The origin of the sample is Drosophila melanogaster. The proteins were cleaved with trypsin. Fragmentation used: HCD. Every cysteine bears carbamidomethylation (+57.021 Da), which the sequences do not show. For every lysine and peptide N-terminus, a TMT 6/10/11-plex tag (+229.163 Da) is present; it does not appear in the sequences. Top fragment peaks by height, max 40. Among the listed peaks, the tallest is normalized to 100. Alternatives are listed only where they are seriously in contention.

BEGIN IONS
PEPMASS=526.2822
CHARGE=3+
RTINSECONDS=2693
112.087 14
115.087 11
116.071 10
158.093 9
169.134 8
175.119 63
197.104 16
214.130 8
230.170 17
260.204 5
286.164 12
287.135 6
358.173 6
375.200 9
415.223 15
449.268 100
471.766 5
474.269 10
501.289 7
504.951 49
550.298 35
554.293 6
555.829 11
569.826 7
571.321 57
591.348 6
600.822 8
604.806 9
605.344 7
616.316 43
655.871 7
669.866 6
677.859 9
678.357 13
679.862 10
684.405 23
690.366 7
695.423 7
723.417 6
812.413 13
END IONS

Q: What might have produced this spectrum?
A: M[Oxidation]TSDGRLPVAER
Reliability: very high

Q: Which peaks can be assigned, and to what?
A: 175.12 (y1), 375.20 (y3), 474.27 (y4), 571.32 (y5), 286.16 (y5^2), 684.41 (y6), 449.27 (y8^2), 550.30 (y10^2), 600.82 (y11^2), 158.09 (y1-NH3), 287.14 (y2-NH3), 358.17 (y3-NH3), 554.29 (y5-NH3), 501.29 (b3-CH4SO), 616.32 (b4-CH4SO), 504.95 (precursor-CH4SO^3), 214.13 (int GR), 112.09 (immonium R-NH3), 230.17 (intact tag)

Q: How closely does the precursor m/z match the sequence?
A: theoretical_mz=526.2820; error=+0.4 ppm.

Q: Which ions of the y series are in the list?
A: y1, y3, y4, y5, y6, y8, y10 and y11.

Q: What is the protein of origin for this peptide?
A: Mitochondrial 2-oxoglutarate/malate carrier protein (Dmel\CG1907, Q9VAJ9), residues 143 to 154.